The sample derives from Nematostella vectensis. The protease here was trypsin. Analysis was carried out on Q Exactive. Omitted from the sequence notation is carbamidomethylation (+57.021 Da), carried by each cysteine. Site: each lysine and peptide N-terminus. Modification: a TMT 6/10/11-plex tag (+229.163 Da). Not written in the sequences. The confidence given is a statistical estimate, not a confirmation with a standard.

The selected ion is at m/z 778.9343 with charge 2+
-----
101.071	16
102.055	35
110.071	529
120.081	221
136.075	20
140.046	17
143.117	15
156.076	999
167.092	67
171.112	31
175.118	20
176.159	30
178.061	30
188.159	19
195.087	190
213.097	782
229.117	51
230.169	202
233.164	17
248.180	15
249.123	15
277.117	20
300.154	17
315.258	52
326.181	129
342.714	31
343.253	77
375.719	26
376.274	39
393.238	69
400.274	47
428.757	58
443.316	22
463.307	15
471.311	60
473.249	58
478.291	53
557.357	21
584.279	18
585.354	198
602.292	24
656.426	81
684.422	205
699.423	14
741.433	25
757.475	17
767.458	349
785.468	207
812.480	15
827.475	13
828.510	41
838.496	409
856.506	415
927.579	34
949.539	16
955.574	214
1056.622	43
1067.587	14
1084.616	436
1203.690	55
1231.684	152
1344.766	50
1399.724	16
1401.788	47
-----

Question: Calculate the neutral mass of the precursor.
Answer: 1555.854 Da, where the mass equals 2 times (m/z − 1.00728).

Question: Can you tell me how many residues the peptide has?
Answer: A total of 13 residues.

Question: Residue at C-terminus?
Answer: That is histidine (H).

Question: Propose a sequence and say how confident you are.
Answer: LGANVTAVEFLGH (confidence 99%)

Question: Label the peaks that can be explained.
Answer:
- y1, 156.076
- y2, 213.097
- y3, 326.181
- y4, 473.249
- y5, 602.292
- b1, 343.253
- b2, 400.274
- b3, 471.311
- b4, 585.354
- b5, 684.422
- b6, 785.468
- b7, 856.506
- b8, 955.574
- b9, 1084.616
- b10, 1231.684
- b11, 1344.766
- b12, 1401.788
- y2-H2O, 195.087
- y5-H2O, 584.279
- b6-H2O, 767.458
- b7-H2O, 838.496
- b9-NH3, 1067.587
- a1, 315.258
- a3, 443.316
- a4, 557.357
- a5, 656.426
- a6, 757.475
- a7, 828.510
- a8, 927.579
- a9, 1056.622
- a10, 1203.690
- internal AV-CO, 143.117
- internal AV, 171.112
- internal VE, 229.117
- internal EF-CO, 249.123
- internal EF, 277.117
- internal AVE, 300.154
- imm. E, 102.055
- imm. H, 110.071
- imm. F, 120.081
- whole tag, 230.169

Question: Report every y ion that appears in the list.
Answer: y1, y2, y3, y4 and y5.

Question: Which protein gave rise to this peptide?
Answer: Dihydrolipoyl dehydrogenase (NEMVEDRAFT_v1g177276, A7RFT6), residues 237 to 249.